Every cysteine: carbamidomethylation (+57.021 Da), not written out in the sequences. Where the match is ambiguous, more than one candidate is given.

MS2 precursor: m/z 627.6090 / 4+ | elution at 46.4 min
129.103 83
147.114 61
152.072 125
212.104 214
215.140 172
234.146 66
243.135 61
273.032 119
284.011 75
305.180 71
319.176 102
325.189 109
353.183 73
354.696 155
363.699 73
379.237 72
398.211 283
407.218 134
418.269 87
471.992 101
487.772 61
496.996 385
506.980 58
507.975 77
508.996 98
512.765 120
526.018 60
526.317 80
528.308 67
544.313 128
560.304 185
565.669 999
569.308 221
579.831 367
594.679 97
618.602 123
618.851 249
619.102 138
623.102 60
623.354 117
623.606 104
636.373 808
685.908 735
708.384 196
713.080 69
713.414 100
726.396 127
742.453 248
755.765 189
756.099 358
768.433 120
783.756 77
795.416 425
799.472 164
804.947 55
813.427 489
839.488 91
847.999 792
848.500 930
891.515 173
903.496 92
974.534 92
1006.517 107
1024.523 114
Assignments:
565.669 → y17+++
848.500 → y17++ M+1
636.373 → y13++
847.999 → y17++
685.908 → y14++
813.427 → b7
795.416 → b7-H2O
579.831 → y12++
756.099 → y22+++ M+1
398.211 → b7-H2O++
742.453 → y15++
569.308 → b10++
212.104 → int(PN)
708.384 → b6-H2O
755.765 → y22+++
560.304 → b10-H2O++
891.515 → y18++
215.140 → a2
799.472 → y16++
354.696 → b6-H2O++
407.218 → b7++
544.313 → y11++
726.396 → b6
512.765 → b9++
623.354 → parent-NH3++++
1024.523 → b9
325.189 → int(PNI)
1006.517 → b9-H2O
623.606 → parent-NH3++++ M+1
319.176 → b5-H2O++
713.414 → y21+++ M+1
594.679 → y18+++
974.534 → y10
903.496 → y9
839.488 → y17-NH3++
418.269 → y4
129.103 → y1-H2O
526.317 → int(LQRQ)
353.183 → b3-H2O
363.699 → b6++
305.180 → y3
713.080 → y21+++
234.146 → y2
243.135 → b2
487.772 → y10++
147.114 → y1
623.102 → parent-H2O++++
Best candidate: ELQRQASPNIVIALAGNKADLASK
Probability correct: 0.99
Competing matches: none in contention
Modifications: none | Molecular formula: C108H187N33O35 | Theoretical neutral mass: 2506.3867 Da | Error: +8.0 ppm | Share of listed intensity explained: 84% | Protein match: Ras-related protein Rab-5C (RAB5C, P51148) | Position in protein: 118-141 | Protein's organism: Homo sapiens | Measured neutral mass: 2506.407 Da

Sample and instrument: Source species: Homo sapiens. enzyme=trypsin. MS/MS fragmentation: HCD.